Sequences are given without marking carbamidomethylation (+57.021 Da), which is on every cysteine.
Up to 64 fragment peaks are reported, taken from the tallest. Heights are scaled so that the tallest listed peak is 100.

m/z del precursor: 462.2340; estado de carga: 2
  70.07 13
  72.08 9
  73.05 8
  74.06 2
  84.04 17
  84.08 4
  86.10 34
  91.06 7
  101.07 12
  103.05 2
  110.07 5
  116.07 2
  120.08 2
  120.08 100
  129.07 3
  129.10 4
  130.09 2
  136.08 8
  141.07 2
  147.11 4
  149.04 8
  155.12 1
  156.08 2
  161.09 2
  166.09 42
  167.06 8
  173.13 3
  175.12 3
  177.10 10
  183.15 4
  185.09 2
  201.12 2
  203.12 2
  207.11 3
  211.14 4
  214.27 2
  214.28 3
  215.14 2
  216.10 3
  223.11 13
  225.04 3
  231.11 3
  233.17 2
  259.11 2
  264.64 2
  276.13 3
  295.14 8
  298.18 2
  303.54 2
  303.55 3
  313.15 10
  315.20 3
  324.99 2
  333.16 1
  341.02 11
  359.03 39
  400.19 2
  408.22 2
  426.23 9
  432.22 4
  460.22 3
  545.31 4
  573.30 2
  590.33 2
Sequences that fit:
  IPSQFQGF, 98%
Elemental formula: C44H62N10O12 | Theoretical neutral mass: 922.4549 Da | Precursor mass error: -1.5 ppm | Backbone bonds with an ion: 6 of 7 | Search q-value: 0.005 | Protein: Adenine methyltransferase (ACR79_01845, A0A0D6HFK0) | Protein positions: 293-300 | Species: Staphylococcus aureus | Peptide ends: one end was not made by the enzyme
What each peak is: 120.08 imm F; 166.09 y1; 86.10 imm L/I; 84.04 imm Q-NH3; 70.07 imm P; 223.11 y2; 101.07 imm Q; 313.15 int PSQ; 426.23 b4; 295.14 int PSQ-H2O; 545.31 a5; 183.15 a2; 211.14 b2; 276.13 int QF; 216.10 int SQ; 460.22 int PSQF; 185.09 int PS; 573.30 b5; 408.22 b4-H2O; 298.18 b3; 333.16 y3-H2O

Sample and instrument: The specimen is from Staphylococcus aureus. Recorded for this sample: strain: SA191REV (sequence type 239); material: cells; medium: LB. Digestion: trypsin. Instrument used: Q Exactive HF.